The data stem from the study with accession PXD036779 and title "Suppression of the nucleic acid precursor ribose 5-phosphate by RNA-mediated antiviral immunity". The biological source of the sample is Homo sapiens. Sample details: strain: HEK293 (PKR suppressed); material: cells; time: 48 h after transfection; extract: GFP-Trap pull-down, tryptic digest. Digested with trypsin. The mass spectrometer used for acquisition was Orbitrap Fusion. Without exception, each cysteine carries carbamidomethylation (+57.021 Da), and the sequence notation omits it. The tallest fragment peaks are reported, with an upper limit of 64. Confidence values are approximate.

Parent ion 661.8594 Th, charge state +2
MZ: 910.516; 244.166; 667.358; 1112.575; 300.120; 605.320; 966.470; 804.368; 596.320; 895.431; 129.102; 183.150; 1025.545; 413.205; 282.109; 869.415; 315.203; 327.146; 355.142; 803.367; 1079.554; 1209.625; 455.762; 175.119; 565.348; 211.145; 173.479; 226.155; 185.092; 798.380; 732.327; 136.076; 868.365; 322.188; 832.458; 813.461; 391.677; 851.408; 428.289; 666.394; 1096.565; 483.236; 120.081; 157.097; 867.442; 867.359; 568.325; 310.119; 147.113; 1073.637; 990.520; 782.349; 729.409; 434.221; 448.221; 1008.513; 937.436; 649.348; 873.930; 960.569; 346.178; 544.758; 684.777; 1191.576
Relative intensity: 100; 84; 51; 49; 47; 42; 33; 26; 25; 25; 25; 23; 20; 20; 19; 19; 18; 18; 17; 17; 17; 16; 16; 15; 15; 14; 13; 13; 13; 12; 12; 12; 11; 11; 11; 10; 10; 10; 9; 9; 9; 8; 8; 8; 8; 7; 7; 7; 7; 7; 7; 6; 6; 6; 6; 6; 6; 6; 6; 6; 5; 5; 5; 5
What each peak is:
y1 +K 147.113
y2 +P 244.166
y3 +A 315.203
y4 +L 428.289
y5 +H 565.348
y6 +T 666.394
y7 +F 813.461
y8 +P 910.516
y8^2 455.762
y9 +D 1025.545
y10 +S 1112.575
y11 +P 1209.625
y11^2 605.320
b2 +LP 211.145
b4 +SD 413.205
b8 895.431
b8^2 448.221
b9 +L 1008.513
b10 +A 1079.554
y1-H2O 129.102
y2-H2O 226.155
a2 183.150
a8 867.442
internal-PS-CO 157.097
internal-PS 185.092
internal-PSD-H2O 282.109
internal-PSD 300.120
internal-HLA 322.188
internal-PFT 346.178
internal-PFTH 483.236
internal-PFTHL 596.320
internal-PFTHLA 667.358
imm. F 120.081
Putative peptide: LPSDPFTHLAPK
Assignment confidence: very strong
Mods: none | Elemental formula: C62H95N15O17 | Precursor mass error: +0.9 ppm | Backbone bonds with an ion: 11 of 11 | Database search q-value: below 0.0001 | Source protein: Endoribonuclease Dicer (DICER1, Q9UPY3) | Position in protein: 641-652 | Observed mass: 1321.704 Da | Order not fixed by the main ion series: none